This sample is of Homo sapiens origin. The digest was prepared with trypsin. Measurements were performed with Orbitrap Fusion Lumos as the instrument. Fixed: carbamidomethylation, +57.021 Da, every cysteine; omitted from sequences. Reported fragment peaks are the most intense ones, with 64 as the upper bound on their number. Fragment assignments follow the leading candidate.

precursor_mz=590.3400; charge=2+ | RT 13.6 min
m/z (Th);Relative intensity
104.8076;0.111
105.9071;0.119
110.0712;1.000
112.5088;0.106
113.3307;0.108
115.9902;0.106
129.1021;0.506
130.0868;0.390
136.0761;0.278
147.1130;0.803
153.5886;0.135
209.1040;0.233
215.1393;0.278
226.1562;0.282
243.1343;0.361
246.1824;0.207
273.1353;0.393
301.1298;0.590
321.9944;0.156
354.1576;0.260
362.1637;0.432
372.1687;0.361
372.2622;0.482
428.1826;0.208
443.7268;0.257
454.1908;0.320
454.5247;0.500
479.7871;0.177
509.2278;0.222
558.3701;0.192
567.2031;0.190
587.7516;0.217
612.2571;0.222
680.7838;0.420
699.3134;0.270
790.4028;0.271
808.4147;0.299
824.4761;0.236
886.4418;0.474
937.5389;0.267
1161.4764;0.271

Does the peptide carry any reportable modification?
No, nothing to report.

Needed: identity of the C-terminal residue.
Lysine (K).

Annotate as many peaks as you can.
147.1130 y1 +K
372.2622 y3 +PK
558.3701 y5 +SV
824.4761 y7 +EH
937.5389 y8 +I
243.1343 b2 +LE
808.4147 b7
129.1021 y1-H2O
130.0868 y1-NH3
790.4028 b7-H2O
215.1393 a2
110.0712 Imm-H

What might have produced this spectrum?
LEIEHSVPKK 0.99

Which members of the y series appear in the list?
y1, y3, y5, y7 and y8.

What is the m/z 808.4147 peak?
mz=808.4147; ion=b7; description=the first 7 residues (LEIEHSV), charge 1+